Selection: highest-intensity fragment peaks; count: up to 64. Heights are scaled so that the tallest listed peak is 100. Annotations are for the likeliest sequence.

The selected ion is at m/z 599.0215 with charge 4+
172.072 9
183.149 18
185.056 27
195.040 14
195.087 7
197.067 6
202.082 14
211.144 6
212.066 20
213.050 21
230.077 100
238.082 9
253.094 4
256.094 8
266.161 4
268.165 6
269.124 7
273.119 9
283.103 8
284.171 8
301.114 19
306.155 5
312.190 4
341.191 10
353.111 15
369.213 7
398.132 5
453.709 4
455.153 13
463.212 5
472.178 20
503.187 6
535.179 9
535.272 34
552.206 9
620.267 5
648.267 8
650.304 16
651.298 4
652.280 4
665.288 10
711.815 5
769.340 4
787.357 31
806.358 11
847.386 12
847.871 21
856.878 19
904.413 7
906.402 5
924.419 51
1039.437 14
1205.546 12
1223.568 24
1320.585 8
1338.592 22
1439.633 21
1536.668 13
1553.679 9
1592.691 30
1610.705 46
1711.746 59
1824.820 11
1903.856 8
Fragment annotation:
NG internal	172.072
PL-CO internal	183.149
GH internal	195.087
a2	202.082
PL internal	211.144
b2-H2O	212.066
b2-NH3	213.050
b2	230.077
DH internal	253.094
y2-H2O	266.161
GPL internal	268.165
NGP internal	269.124
a3	273.119
b3-H2O	283.103
y2	284.171
b3	301.114
PLT internal	312.190
y3	341.191
GPLT internal	369.213
b4-NH3	398.132
y8-H2O 2+	453.709
b5-NH3	455.153
b5	472.178
y5	535.272
b6-NH3	552.206
b18 3+	620.267
y6	650.304
b7-NH3	665.288
y13-NH3 2+	711.815
y7-H2O	769.340
y7	787.357
y16-H2O 2+	847.386
y16-NH3 2+	847.871
y17-NH3 2+	904.413
y8-H2O	906.402
y8	924.419
y9	1039.437
y11-H2O	1205.546
y11	1223.568
y12-H2O	1320.585
y12	1338.592
y13	1439.633
y14-NH3	1536.668
y14	1553.679
y15-H2O	1592.691
y15	1610.705
y16	1711.746
y17	1824.820
y18-H2O	1903.856
Candidate: DNANGPLTGNTDALDHHDGHGHK (prob. 99%)
Modifications: none; Formula: C97H145N35O37; Theoretical neutral mass: 2392.0541 Da; Mass error: +1.2 ppm; Share of listed intensity explained: 84%; Cleavages seen: 17 of 22; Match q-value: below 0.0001; Residues whose order the peaks leave open: D1-N2, N4-G5, A13-L14, G19-H20, H22-K23

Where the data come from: Species sampled: Sordaria macrospora. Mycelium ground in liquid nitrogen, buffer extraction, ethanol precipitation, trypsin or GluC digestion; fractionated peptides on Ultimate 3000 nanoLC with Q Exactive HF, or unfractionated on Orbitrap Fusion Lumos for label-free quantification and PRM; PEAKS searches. For digestion, trypsin was used.